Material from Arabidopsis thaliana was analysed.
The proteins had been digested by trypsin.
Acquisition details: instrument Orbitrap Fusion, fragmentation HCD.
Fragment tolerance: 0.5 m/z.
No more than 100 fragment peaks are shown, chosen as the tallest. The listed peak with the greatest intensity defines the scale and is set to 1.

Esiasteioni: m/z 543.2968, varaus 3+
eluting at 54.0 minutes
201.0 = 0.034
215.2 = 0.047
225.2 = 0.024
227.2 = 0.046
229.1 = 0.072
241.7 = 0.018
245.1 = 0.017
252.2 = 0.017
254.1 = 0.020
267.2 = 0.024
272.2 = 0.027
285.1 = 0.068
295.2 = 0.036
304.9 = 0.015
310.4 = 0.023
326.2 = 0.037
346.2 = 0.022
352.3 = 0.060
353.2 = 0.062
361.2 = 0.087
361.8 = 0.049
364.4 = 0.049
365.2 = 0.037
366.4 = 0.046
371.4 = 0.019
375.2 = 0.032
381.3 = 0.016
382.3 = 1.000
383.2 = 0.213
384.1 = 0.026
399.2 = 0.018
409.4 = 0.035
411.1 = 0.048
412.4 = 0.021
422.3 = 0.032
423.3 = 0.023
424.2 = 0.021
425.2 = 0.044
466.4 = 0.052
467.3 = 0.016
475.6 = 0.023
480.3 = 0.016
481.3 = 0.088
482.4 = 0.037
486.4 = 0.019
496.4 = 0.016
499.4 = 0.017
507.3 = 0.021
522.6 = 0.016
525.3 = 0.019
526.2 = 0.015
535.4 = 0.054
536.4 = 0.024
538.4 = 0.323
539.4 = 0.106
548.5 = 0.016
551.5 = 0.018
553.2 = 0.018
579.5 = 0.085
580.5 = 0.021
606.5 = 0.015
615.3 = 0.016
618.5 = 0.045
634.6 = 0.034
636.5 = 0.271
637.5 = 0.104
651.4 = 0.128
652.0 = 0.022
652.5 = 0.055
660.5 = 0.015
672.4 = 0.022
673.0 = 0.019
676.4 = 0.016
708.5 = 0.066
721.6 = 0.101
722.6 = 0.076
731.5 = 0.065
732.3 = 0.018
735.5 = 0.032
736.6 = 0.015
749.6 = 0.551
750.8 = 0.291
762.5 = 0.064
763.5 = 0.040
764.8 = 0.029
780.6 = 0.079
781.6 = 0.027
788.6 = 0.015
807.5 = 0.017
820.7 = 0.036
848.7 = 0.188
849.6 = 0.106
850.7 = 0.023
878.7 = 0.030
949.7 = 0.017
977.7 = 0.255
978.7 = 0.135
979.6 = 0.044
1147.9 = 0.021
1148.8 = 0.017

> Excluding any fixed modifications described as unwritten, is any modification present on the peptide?
Modifications to report: none.

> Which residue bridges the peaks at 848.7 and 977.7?
Observed difference: 129.0. Matching residue: glutamate (E). Residue mass: 129.0.

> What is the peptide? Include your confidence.
TIHGGIGLVELGVPEH (0.99)

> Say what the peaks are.
y3 (382.3); y4 (481.3); y5 (538.4); y6 (651.4); y7 (780.6); b2 (215.2); b3 (352.3); b4 (409.4); b5 (466.4); b6 (579.5); b7 (636.5); b8 (749.6); b9 (848.7); b10 (977.7); y7-H2O (762.5); b7-H2O (618.5); b8-H2O (731.5); a8 (721.6); y3+i (383.2); b5+i (467.3); y4+i (482.4); y5+i (539.4); b6+i (580.5); b7+i (637.5); b8-H2O+i (732.3); y7-H2O+i (763.5); y7+i (781.6); b9+i (849.6); b10+i (978.7)